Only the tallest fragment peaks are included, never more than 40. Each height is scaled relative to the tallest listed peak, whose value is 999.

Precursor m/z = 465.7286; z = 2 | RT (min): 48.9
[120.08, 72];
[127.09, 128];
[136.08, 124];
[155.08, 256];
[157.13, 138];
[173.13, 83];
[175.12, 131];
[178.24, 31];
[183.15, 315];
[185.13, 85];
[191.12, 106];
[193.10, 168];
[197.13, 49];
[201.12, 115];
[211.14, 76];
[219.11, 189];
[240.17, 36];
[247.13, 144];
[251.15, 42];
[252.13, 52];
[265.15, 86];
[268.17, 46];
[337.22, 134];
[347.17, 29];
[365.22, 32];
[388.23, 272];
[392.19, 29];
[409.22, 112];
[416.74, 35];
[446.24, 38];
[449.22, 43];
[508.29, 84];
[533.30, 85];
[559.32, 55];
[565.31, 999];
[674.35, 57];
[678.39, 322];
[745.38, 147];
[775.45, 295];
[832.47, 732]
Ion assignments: y6-NH3++ = 347.17; a2 = 193.10; Y immonium = 136.08
Proposed peptides:
#1 GYNVLHPM [possible, 50%]
#2 M[+15.9949]GAFVFSR [unlikely, 15%]
#3 something else [unlikely, 35%]
More than one sequence is compatible with the scan.

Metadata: The material is from Moorella thermoacetica ATCC 39073. Sample conditions: strain: ATCC 39073. enzyme=trypsin. Data were collected with HCD fragmentation on Orbitrap Fusion Lumos.